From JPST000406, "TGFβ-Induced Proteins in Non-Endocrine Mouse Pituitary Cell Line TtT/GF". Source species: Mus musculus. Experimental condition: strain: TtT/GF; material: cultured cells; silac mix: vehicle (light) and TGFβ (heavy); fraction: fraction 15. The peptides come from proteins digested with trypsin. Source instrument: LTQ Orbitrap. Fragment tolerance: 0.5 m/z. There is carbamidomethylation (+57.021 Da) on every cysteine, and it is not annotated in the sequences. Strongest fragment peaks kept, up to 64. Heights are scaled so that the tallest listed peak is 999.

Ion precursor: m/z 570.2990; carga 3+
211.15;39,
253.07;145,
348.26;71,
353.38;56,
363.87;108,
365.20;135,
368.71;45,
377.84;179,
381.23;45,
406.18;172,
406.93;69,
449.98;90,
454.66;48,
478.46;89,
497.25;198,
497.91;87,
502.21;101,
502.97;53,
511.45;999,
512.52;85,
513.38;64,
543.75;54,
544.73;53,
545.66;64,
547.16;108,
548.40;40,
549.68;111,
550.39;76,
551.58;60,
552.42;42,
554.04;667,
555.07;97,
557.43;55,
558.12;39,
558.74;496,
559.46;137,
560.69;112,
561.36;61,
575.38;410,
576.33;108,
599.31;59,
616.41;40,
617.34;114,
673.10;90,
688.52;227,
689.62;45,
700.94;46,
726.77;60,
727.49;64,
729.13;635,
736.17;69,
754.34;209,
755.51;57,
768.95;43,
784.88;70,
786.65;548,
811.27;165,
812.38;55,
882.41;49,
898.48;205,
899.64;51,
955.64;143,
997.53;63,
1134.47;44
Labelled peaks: 253.07 b2, 348.26 y3-NH3, 365.20 y3, 377.84 b7^2, 406.18 b8^2, 449.98 y8^2, 454.66 b9^2, 478.46 y9^2 or y4, 502.21 a5 or b10-H2O^2, 511.45 b10^2, 547.16 y10^2, 557.43 y5-H2O, 558.74 b11-H2O^2, 575.38 y5, 576.33 y5 M+1, 599.31 b6-H2O, 616.41 b12^2, 617.34 b6, 673.10 b13^2, 688.52 y6, 689.62 y6 M+1, 729.13 y14^2, 754.34 b7, 755.51 b7 M+1, 786.65 y15^2, 811.27 b8, 812.38 b8 M+1, 898.48 y8, 899.64 y8 M+1, 955.64 y9, 1134.47 b11
Leading candidate: HDGYGSHGPLLPLPSR[Label:13C(6)] - firm
PTMs: a heavy SILAC label on R16; Molecular formula: C70[13C]6H115N23O22; Matched intensity: 67%; Bond coverage: 10 of 15; Organism: Mus musculus; Residues the ladder does not order: G3-S6, P14-R16